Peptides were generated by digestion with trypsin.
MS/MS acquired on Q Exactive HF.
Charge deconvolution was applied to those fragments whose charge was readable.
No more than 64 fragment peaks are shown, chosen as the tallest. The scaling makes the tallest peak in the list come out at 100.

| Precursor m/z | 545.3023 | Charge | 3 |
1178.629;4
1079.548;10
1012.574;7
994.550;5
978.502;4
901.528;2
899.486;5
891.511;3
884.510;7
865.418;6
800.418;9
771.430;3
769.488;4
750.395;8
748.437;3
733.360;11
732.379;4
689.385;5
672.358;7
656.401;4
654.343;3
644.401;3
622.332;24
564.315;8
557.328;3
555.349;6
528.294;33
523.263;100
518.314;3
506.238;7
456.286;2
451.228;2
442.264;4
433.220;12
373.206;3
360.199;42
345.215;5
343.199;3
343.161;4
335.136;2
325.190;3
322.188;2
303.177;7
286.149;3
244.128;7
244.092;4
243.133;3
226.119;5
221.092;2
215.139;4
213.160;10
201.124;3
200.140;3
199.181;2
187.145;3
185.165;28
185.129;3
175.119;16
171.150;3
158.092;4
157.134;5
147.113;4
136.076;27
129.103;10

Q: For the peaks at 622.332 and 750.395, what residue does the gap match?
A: Subtraction gives 128.063, which matches the residue mass of glutamine (Q) (128.059).

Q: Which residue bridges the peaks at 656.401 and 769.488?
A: Taking the difference yields 113.087, in agreement with leucine or isoleucine (L/I), residue mass 113.084.

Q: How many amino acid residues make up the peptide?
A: 15 residues long.

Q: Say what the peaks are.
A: 175.119: y(1); 303.177: y(3); 360.199: y(4); 523.263: y(5); 622.332: y(6); 750.395: y(7); 865.418: y(8); 433.220: y(8)²⁺; 978.502: y(9); 1079.548: y(10); 1178.629: y(11); 213.160: b(2); 456.286: b(4); 555.349: b(5); 656.401: b(6); 769.488: b(7); 884.510: b(8); 1012.574: b(9); 158.092: y(1)-NH3; 286.149: y(3)-NH3; 506.238: y(5)-NH3; 733.360: y(7)-NH3; 994.550: b(9)-H2O; 185.165: a(2); 187.145: internal TL-CO; 201.124: internal VT; 215.139: internal TL; 221.092: internal YG; 244.092: internal DQ; 244.128: internal DK; 343.161: internal DQV; 343.199: internal VDK; 442.264: internal VDKV; 136.076: Y immonium

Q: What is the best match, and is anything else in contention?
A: IVDKVTLDQVYGGAR
P(correct): 99%